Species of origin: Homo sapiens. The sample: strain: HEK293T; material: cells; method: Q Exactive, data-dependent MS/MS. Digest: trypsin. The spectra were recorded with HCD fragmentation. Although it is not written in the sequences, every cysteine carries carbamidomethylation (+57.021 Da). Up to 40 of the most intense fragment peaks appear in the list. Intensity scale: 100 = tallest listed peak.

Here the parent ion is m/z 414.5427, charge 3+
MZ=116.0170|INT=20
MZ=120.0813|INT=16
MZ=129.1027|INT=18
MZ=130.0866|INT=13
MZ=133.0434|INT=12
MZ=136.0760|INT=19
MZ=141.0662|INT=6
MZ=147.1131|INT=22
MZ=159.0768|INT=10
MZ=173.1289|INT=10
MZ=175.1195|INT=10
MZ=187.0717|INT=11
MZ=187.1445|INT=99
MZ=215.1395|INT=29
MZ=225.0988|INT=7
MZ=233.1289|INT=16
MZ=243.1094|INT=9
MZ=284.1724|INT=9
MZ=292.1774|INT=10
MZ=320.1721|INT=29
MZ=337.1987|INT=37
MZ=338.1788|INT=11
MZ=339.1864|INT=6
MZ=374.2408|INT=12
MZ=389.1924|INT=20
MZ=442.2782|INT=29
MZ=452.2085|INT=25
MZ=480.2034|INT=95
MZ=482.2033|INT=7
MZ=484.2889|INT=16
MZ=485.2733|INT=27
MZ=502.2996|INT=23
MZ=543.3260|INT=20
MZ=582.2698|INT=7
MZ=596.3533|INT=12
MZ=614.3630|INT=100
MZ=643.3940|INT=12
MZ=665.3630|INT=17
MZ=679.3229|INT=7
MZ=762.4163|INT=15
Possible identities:
1) RYCPYQNIK - very high, 99%
Mods: only the fixed ones; Formula: C55H84N16O15S; Precursor mass error: +3.2 ppm; Bond coverage: 6 of 8; From protein: Prolyl endopeptidase-like (PREPL, Q4J6C6); Location: 622-630; Protein's organism: Homo sapiens; Neutral mass: 1240.606 Da; Residues whose order the peaks leave open: R1-Y2, N7-I8
Fragment annotation:
MZ=116.0170|INT=20 ?
MZ=120.0813|INT=16 ?
MZ=129.1027|INT=18 y1-H2O+
MZ=130.0866|INT=13 y1-NH3+
MZ=133.0434|INT=12 imm. C(cam)
MZ=136.0760|INT=19 imm. Y
MZ=141.0662|INT=6 ?
MZ=147.1131|INT=22 y1+
MZ=159.0768|INT=10 ?
MZ=173.1289|INT=10 ?
MZ=175.1195|INT=10 ?
MZ=187.0717|INT=11 ?
MZ=187.1445|INT=99 ?
MZ=215.1395|INT=29 ?
MZ=225.0988|INT=7 ?
MZ=233.1289|INT=16 ?
MZ=243.1094|INT=9 ?
MZ=284.1724|INT=9 ?
MZ=292.1774|INT=10 a2+
MZ=320.1721|INT=29 b2+
MZ=337.1987|INT=37 ?
MZ=338.1788|INT=11 ?
MZ=339.1864|INT=6 ?
MZ=374.2408|INT=12 y3+
MZ=389.1924|INT=20 ?
MZ=442.2782|INT=29 ?
MZ=452.2085|INT=25 a3+
MZ=480.2034|INT=95 b3+
MZ=482.2033|INT=7 ?
MZ=484.2889|INT=16 y4-H2O+
MZ=485.2733|INT=27 y4-NH3+
MZ=502.2996|INT=23 y4+
MZ=543.3260|INT=20 ?
MZ=582.2698|INT=7 ?
MZ=596.3533|INT=12 ?
MZ=614.3630|INT=100 ?
MZ=643.3940|INT=12 ?
MZ=665.3630|INT=17 y5+
MZ=679.3229|INT=7 ?
MZ=762.4163|INT=15 y6+